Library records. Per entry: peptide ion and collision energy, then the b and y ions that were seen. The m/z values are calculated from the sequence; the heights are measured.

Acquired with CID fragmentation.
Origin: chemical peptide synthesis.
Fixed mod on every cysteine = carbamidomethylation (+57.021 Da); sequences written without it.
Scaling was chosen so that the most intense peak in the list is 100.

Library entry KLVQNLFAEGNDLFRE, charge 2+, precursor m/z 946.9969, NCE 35
304.162 → 3 (y2)
341.255 → 4 (b3)
451.230 → 7 (y3)
469.313 → 5 (b4)
490.228 → 2 (y8++)
522.298 → 2 (b9++)
564.314 → 28 (y4)
583.356 → 4 (b5)
599.280 → 3 (y10++)
607.830 → 3 (b11++)
665.344 → 3 (b12++)
679.341 → 12 (y5)
696.440 → 9 (b6)
793.384 → 11 (y6)
795.420 → 5 (b14++)
826.407 → 14 (y14++)
843.509 → 13 (b7)
850.405 → 51 (y7)
873.470 → 100 (b15++)
882.949 → 21 (y15++)
914.546 → 86 (b8)
979.448 → 26 (y8)
1043.588 → 19 (b9)
1050.485 → 55 (y9)
1100.610 → 7 (b10)
1197.553 → 60 (y10)
1214.653 → 6 (b11)
1310.638 → 18 (y11)
1329.680 → 17 (b12)
1424.680 → 24 (y12)
1442.764 → 3 (b13)
1552.739 → 11 (y13)
1589.832 → 3 (b14)
1651.807 → 11 (y14)
1745.933 → 1 (b15)
1764.891 → 7 (y15)

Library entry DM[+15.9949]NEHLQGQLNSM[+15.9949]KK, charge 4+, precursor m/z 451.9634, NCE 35
138.108 → 1 (y2++)
141.419 → 1 (y3+++)
147.113 → 2 (y1)
170.430 → 1 (y4+++)
208.444 → 1 (y5+++)
211.625 → 1 (y3++)
246.139 → 7 (y6+++)
255.141 → 1 (y4++)
263.070 → 8 (b2)
275.208 → 1 (y2)
322.111 → 3 (b5++)
350.518 → 1 (y9+++)
368.705 → 2 (y6++)
377.113 → 2 (b3)
422.243 → 3 (y3)
461.245 → 24 (y8++)
471.193 → 40 (b8++)
506.155 → 3 (b4)
525.274 → 100 (y9++)
535.222 → 8 (b9++)
553.580 → 13 (b14+++)
563.940 → 24 (y14+++)
581.816 → 17 (y10++)
591.764 → 3 (b10++)
623.318 → 6 (y5)
643.214 → 6 (b5)
650.346 → 10 (y11++)
692.302 → 1 (b12++)
714.867 → 1 (y12++)
736.402 → 2 (y6)
756.298 → 1 (b6)
765.819 → 1 (b13++)
845.406 → 1 (y14++)
864.461 → 1 (y7)
884.357 → 1 (b7)
921.482 → 1 (y8)
941.378 → 1 (b8)
1049.541 → 1 (y9)
1069.437 → 1 (b9)
1299.684 → 1 (y11)

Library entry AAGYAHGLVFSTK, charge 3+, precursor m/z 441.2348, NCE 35
143.081 → 30 (b2)
147.113 → 1 (y1)
168.100 → 1 (y3++)
200.103 → 2 (b3)
241.634 → 1 (y4++)
248.160 → 1 (y2)
286.135 → 2 (b6++)
291.168 → 1 (y5++)
314.646 → 1 (b7++)
335.193 → 7 (y3)
363.166 → 4 (b4)
371.188 → 2 (b8++)
376.221 → 1 (y7++)
480.269 → 27 (y9++)
482.261 → 6 (y4)
537.772 → 1 (b11++)
561.801 → 19 (y10++)
571.262 → 1 (b6)
581.329 → 8 (y5)
588.296 → 1 (b12++)
625.830 → 100 (y12++)
628.284 → 2 (b7)
694.413 → 1 (y6)
741.368 → 1 (b8)
751.435 → 4 (y7)
840.436 → 1 (b9)
888.494 → 1 (y8)
959.531 → 1 (y9)

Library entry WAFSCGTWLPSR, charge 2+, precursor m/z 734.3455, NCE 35
258.124 → 12 (b2)
262.151 → 4 (y2)
359.204 → 100 (y3)
380.211 → 1 (y6++)
405.192 → 8 (b3)
408.722 → 1 (y7++)
472.288 → 53 (y4)
492.224 → 8 (b4)
532.253 → 5 (y9++)
605.787 → 21 (y10++)
641.306 → 8 (y11++)
652.255 → 9 (b5)
658.367 → 25 (y5)
709.276 → 7 (b6)
759.415 → 8 (y6)
810.324 → 6 (b7)
816.436 → 25 (y7)
976.467 → 20 (y8)
996.403 → 17 (b8)
1063.499 → 32 (y9)
1109.487 → 45 (b9)
1206.540 → 2 (b10)
1210.567 → 27 (y10)
1281.604 → 4 (y11)
1293.572 → 2 (b11)

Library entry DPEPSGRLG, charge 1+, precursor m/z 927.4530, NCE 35
342.130 → 1 (b3)
345.224 → 1 (y3)
402.246 → 1 (y4)
439.182 → 1 (b4)
489.278 → 1 (y5)
526.214 → 1 (b5)
583.236 → 1 (b6)
586.331 → 7 (y6)
715.373 → 2 (y7)
739.337 → 1 (b7)
812.426 → 100 (y8)
852.421 → 1 (b8)

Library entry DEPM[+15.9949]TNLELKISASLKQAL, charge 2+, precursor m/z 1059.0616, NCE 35
331.198 → 3 (y3)
342.130 → 2 (b3)
459.293 → 17 (y4)
489.165 → 2 (b4)
572.377 → 11 (y5)
586.374 → 2 (y11++)
590.213 → 3 (b5)
594.284 → 1 (b10++)
659.409 → 13 (y6)
694.342 → 4 (b12++)
704.256 → 2 (b6)
707.437 → 2 (y13++)
729.861 → 5 (b13++)
730.446 → 12 (y7)
764.459 → 5 (y14++)
773.377 → 5 (b14++)
814.983 → 16 (y15++)
817.340 → 35 (b7)
817.478 → 35 (y8)
888.500 → 9 (y16++)
893.966 → 10 (b16++)
930.562 → 27 (y9)
937.027 → 91 (y17++)
946.382 → 16 (b8)
957.996 → 46 (b17++)
993.514 → 97 (b18++)
1001.548 → 100 (y18++)
1059.466 → 1 (b9)
1171.741 → 26 (y11)
1187.561 → 6 (b10)
1300.645 → 42 (b11)
1300.783 → 42 (y12)
1387.677 → 13 (b12)
1413.868 → 12 (y13)
1458.714 → 12 (b13)
1527.911 → 9 (y14)
1545.746 → 6 (b14)
1628.958 → 6 (y15)
1658.831 → 13 (b15)
1775.994 → 1 (y16)
1786.926 → 10 (b16)
1873.046 → 1 (y17)
1986.021 → 1 (b18)

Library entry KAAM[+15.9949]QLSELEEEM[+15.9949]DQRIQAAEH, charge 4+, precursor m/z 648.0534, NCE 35
200.139 → 1 (b2)
214.100 → 1 (y4++)
271.176 → 1 (b3)
273.639 → 1 (b5++)
278.130 → 1 (y5++)
285.119 → 2 (y2)
318.170 → 1 (y8+++)
330.181 → 5 (b6++)
334.672 → 1 (y6++)
356.156 → 5 (y3)
356.512 → 5 (y9+++)
373.697 → 6 (b7++)
405.524 → 1 (y10+++)
412.722 → 18 (y7++)
418.212 → 4 (b4)
427.194 → 13 (y4)
438.218 → 9 (b8++)
448.538 → 2 (y11+++)
476.752 → 13 (y8++)
491.553 → 7 (y12+++)
494.760 → 24 (b9++)
534.265 → 10 (y9++)
534.567 → 15 (y13+++)
546.270 → 7 (b5)
555.252 → 15 (y5)
559.282 → 37 (b10++)
572.262 → 34 (y14+++)
607.783 → 28 (y10++)
615.276 → 8 (y15+++)
623.803 → 16 (b11++)
641.293 → 2 (b16+++)
659.354 → 11 (b6)
668.336 → 11 (y6)
672.304 → 48 (y11++)
678.987 → 18 (b17+++)
681.981 → 3 (y17+++)
688.324 → 12 (b12++)
724.667 → 4 (y18+++)
736.825 → 96 (y12++)
745.352 → 15 (b19+++)
746.387 → 20 (b7)
761.842 → 7 (b13++)
773.679 → 3 (y19+++)
797.358 → 1 (y20+++)
801.347 → 100 (y13++)
819.355 → 9 (b14++)
824.437 → 2 (y7)
857.889 → 35 (y14++)
875.429 → 33 (b8)
883.385 → 15 (b15++)
922.410 → 12 (y15++)
952.496 → 2 (y8)
961.435 → 21 (b16++)
965.926 → 17 (y16++)
988.513 → 11 (b9)
1017.977 → 2 (b17++)
1022.468 → 1 (y17++)
1067.523 → 1 (y9)
1082.006 → 1 (b18++)
1086.497 → 1 (y18++)
1117.525 → 6 (b19++)
1117.556 → 6 (b10)
1217.565 → 1 (b21++)
1246.598 → 1 (b11)
1375.641 → 1 (b12)
1637.703 → 1 (b14)

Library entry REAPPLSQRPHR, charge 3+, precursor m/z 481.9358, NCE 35
143.579 → 1 (b2++)
175.119 → 22 (y1)
179.098 → 1 (b3++)
205.119 → 1 (y3++)
227.624 → 4 (b4++)
276.150 → 4 (b5++)
283.169 → 1 (y4++)
286.151 → 4 (b2)
312.178 → 7 (y2)
332.692 → 1 (b6++)
347.199 → 3 (y5++)
357.188 → 13 (b3)
376.208 → 1 (b7++)
390.715 → 2 (y6++)
409.231 → 15 (y3)
440.238 → 3 (b8++)
447.257 → 3 (y7++)
454.241 → 15 (b4)
495.783 → 1 (y8++)
518.288 → 15 (b9++)
544.310 → 8 (y9++)
551.294 → 1 (b5)
565.332 → 2 (y4)
566.815 → 2 (b10++)
579.828 → 10 (y10++)
635.344 → 100 (b11++)
644.349 → 20 (y11++)
664.378 → 8 (b6)
693.390 → 9 (y5)
751.410 → 3 (b7)
780.422 → 1 (y6)
879.468 → 1 (b8)
893.506 → 1 (y7)
990.559 → 1 (y8)
1035.569 → 1 (b9)
1132.622 → 1 (b10)

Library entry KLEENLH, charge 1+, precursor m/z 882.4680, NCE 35
269.161 → 1 (y2)
371.229 → 4 (b3)
383.204 → 6 (y3)
500.271 → 7 (b4)
512.246 → 8 (y4)
614.314 → 12 (b5)
641.289 → 14 (y5)
727.398 → 100 (b6)
754.373 → 20 (y6)